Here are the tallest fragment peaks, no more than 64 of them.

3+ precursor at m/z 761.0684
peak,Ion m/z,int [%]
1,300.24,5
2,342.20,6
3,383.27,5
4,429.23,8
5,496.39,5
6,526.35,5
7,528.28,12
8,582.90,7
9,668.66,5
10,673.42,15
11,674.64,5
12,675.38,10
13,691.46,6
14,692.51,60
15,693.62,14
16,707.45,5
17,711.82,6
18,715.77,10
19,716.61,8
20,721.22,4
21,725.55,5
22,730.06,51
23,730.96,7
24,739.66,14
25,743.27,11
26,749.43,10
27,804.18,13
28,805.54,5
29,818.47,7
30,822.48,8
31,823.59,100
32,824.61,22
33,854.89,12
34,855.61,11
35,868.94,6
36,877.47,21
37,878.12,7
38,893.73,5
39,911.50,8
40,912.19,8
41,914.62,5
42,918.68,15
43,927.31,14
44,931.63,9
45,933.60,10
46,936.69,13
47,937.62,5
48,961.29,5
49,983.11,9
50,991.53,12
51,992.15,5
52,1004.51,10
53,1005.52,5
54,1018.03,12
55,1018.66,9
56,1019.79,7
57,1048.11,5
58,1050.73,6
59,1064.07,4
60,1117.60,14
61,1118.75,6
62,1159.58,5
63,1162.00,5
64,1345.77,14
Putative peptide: DALEVFEEAINNIMPVLEVK(+8), probability 0.99
Theoretical neutral mass: 2280.1803 Da
Share of listed intensity explained: 66%
Backbone bonds with an ion: 16 of 19
Protein: Small ribosomal subunit protein uS7 (rpsG, A6QEJ8)
Position in protein: 57-76
Taxon: Staphylococcus aureus
Neutral mass: 2280.183 Da
Order not fixed by the main ion series: D1-A2, P15-V16, E18-V19
Marked peaks: b3+ (300.24); y3+ (383.27); b4+ (429.23); y4+ (496.39); b5+ (528.28); y10++ (582.90); b12++ (673.42); b6+ (675.38); y6+ (692.51); y6+ M+1 (693.62); b13++ (730.06); y13++ (739.66); y14++ (804.18); y7-H2O+ (805.54); y7+ (823.59); y7+ M+1 (824.61); y15++ (877.47); b16++ (893.73); y16++ (927.31); b8+ (933.60); y8+ (936.69); y8+ M+1 (937.62); y17++ (991.53); b9+ (1004.51); y18++ (1048.11); y9+ (1050.73); b19++ (1064.07); b10+ (1117.60); b10+ M+1 (1118.75); b12+ (1345.77)

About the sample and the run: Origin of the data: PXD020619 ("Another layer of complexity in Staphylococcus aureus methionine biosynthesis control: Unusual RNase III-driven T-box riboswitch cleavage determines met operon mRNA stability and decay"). The sample was sourced from Staphylococcus aureus subsp. aureus str. Newman. The proteins were cleaved with trypsin. Fragmentation mode: CID. Low-resolution MS/MS; allow 0.5 m/z on fragment masses.